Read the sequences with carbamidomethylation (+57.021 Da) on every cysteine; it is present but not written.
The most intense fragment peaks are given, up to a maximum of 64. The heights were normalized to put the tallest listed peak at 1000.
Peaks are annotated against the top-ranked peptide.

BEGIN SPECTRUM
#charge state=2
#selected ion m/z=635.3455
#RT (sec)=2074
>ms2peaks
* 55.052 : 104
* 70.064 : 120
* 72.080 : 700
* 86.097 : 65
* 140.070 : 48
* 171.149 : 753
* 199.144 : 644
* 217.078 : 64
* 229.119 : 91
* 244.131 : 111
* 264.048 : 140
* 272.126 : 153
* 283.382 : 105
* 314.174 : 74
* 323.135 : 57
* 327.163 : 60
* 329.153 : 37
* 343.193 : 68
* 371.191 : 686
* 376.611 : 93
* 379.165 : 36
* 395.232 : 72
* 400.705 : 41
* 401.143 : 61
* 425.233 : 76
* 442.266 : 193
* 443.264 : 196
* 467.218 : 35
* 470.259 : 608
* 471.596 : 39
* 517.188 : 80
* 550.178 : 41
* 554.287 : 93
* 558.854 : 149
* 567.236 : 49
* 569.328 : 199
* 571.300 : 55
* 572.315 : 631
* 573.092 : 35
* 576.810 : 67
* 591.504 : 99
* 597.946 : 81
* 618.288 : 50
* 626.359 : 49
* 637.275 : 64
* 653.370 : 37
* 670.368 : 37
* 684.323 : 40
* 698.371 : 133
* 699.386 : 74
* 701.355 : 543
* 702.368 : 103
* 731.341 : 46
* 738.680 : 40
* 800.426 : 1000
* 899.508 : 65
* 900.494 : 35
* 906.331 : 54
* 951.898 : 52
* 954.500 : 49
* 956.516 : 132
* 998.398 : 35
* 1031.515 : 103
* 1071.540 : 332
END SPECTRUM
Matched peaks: immonium P = 70.064 | immonium V = 72.080 | a2 = 171.149 | b2 = 199.144 | VE internal = 229.119 | TAA internal = 244.131 | VDG internal = 272.126 | b3 = 314.174 | PGTA internal = 327.163 | b4 = 371.191 | a5 = 442.266 | b5 = 470.259 | b6 = 569.328 | y6 = 572.315 | y7-NH3 = 684.323 | b7 = 698.371 | y7 = 701.355 | y8 = 800.426 | y10 = 956.516 | y11 = 1071.540
Putative IDs:
* VVDGVVEPGTAAR	confident, 99%
Precursor error: +3.1 ppm
Cleavages seen: 6 of 12
Source protein: Molybdenum cofactor biosynthesis protein MoaA (moeA2, I3R6Z1)
Location: 88-100
Organism: Haloferax mediterranei
Measured neutral mass: 1268.676 Da
Order not fixed by the main ion series: P8-R13

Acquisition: Derived from Haloferax mediterranei ATCC 33500. Recorded for this sample: strain: R-4 (ATCC 33500); material: membrane fraction (detergent micelles); genotype: wild type; treatment: anaerobic with 50 mM nitrate (denitrifying); time: 6 days anaerobic incubation; medium: 20% salt water with 0.5% yeast extract; extract: Triton X-100 solubilised membrane proteins; method: reversed-phase peptide LC, positive ESI QTOF, Auto MS/MS. The protease here was trypsin. Dissociation method: CID.